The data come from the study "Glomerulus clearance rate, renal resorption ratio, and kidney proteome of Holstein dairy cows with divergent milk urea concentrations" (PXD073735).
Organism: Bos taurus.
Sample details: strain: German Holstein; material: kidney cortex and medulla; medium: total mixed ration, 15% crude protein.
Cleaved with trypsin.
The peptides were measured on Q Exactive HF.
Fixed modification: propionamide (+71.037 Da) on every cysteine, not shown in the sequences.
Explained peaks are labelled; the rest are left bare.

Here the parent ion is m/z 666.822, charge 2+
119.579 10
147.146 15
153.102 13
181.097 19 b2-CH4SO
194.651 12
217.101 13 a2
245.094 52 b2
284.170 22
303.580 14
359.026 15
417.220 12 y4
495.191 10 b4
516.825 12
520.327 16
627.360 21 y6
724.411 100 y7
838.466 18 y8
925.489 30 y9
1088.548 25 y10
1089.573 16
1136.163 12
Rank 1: PM(+15.99)YSNPPINGAR (very high, 98%)
PTMs: oxidation on M2
Formula: C57H89N17O18S
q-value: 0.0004
Organism: Bos taurus
Observed mass: 1331.629 Da